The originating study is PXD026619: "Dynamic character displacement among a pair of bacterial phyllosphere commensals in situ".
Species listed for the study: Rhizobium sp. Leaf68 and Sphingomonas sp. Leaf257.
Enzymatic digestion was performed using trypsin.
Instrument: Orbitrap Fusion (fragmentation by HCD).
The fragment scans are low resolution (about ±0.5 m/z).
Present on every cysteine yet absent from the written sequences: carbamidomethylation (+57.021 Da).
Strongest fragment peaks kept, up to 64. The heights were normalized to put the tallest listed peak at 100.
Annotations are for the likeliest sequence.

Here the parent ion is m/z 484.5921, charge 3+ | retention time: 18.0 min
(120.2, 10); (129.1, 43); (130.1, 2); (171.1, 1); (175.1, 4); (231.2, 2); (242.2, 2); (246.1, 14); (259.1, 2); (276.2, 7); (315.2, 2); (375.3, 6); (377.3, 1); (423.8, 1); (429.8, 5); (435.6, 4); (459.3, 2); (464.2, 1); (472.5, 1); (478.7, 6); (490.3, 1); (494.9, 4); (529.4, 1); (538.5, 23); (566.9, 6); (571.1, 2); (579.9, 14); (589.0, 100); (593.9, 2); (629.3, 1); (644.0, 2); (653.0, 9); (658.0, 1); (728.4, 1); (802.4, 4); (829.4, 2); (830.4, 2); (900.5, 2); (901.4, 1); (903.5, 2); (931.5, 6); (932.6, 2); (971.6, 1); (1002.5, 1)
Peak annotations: {"y1": 175.1, "y2": 246.1, "y3": 375.3, "y9 2+": 494.9, "y10 2+": 538.5, "y11 2+": 589.0, "y12 2+": 653.0, "y12 3+": 435.6, "b2": 276.2, "y7-NH3": 829.4, "y8-NH3": 900.5, "y11-H2O 2+": 579.9, "y12-H2O 2+": 644.0, "b2-NH3": 259.1, "prec-H2O 3+": 478.7, "imm. F": 120.2, "y8-NH3 isotope": 901.4}
Candidates: {"FKTSAATVRDEAR": "confident, 99%"}
PTMs: none | Molecular formula: C61H102N20O21 | Calculated mass: 1450.7528 Da | Mass error: +1.1 ppm | Bond coverage: 7 of 12 | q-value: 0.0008 | Protein: chorismate mutase (N4G62_04375, A0ABU5LMU5) | Residues: 49-61 | Order not fixed by the main ion series: A5-D10